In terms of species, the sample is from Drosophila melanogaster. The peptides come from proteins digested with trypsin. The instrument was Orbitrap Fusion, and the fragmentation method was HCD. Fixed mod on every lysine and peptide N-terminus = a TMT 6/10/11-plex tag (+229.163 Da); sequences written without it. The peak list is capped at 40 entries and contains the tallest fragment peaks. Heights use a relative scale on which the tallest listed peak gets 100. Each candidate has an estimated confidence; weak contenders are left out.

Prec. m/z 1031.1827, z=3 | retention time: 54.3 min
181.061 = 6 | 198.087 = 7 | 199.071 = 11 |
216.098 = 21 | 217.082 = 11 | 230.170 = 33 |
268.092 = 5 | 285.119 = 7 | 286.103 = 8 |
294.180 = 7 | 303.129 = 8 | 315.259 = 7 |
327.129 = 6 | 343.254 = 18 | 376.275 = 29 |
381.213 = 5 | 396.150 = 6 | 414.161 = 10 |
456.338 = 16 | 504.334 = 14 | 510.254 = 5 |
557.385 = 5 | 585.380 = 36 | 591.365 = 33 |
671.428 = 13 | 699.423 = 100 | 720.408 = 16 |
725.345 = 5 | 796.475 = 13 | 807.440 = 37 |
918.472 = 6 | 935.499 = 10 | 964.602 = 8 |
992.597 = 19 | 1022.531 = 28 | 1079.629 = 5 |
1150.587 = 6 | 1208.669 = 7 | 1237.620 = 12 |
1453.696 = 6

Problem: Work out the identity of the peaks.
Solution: 376.28 y1 | 504.33 y2 | 591.37 y3 | 720.41 y4 | 807.44 y5 | 935.50 y6 | 1022.53 y7 | 1150.59 y8 | 1237.62 y9 | 1453.70 y11 | 343.25 b1 | 456.34 b2 | 585.38 b3 | 699.42 b4 | 796.48 b5 | 992.60 b7 | 1079.63 b8 | 1208.67 b9 | 918.47 y6-NH3 | 315.26 a1 | 557.39 a3 | 671.43 a4 | 964.60 a7 | 198.09 internal SQ-H2O | 199.07 internal SE-H2O | 216.10 internal SQ | 217.08 internal SE | 285.12 internal SQS-H2O | 294.18 internal PPV | 303.13 internal SQS | 381.21 internal PPVS | 510.25 internal PPVSE | 230.17 cleaved tag

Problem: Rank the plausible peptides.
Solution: LLENPPVSESQSQSESQSQSESQK (confidence 99%)

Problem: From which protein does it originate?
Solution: Accessory gland protein Acp36DE (Acp36DE, Q9V3R1), residues 223 to 246.

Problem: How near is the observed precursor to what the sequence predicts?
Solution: The calculated m/z is 1031.1859, so the error is -3.1 ppm.